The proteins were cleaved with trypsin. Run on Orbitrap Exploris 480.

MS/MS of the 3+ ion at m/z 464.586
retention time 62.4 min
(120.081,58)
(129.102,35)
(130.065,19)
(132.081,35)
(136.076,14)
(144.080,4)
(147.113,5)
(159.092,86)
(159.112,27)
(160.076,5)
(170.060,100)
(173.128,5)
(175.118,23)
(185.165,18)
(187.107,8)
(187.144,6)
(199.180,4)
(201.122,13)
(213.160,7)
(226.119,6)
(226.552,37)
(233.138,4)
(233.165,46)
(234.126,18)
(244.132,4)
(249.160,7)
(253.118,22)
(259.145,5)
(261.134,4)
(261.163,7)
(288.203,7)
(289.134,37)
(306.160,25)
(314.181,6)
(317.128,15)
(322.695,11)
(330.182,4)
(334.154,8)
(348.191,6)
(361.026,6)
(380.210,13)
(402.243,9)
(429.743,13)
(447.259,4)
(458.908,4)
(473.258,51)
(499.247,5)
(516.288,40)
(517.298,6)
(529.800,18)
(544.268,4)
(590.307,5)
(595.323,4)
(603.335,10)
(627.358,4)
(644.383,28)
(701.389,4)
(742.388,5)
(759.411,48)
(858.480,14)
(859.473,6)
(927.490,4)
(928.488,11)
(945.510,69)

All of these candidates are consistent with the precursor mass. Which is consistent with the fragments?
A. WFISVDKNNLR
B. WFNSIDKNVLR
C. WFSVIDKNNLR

It's A: WFISVDKNNLR. Ion matches (b and y): 15 for A, 5 for B and 11 for C.

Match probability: 0.99
Annotated peaks: {"175.118": "y1", "288.203": "y2", "402.243": "y3", "516.288": "y4", "644.383": "y5", "322.695": "y5++", "759.411": "y6", "380.210": "y6++", "858.480": "y7", "429.743": "y7++", "945.510": "y8", "473.258": "y8++", "529.800": "y9++", "603.335": "y10++", "334.154": "b2", "627.358": "y5-NH3", "314.181": "y5-NH3++", "742.388": "y6-NH3", "928.488": "y8-NH3", "544.268": "b9-NH3++", "306.160": "a2", "458.908": "prec-NH3+++", "159.112": "int SV-CO", "173.128": "int IS-CO", "187.107": "int SV", "201.122": "int IS", "330.182": "int FIS-H2O", "348.191": "int FIS", "447.259": "int FISV", "120.081": "immonium F", "159.092": "immonium W"}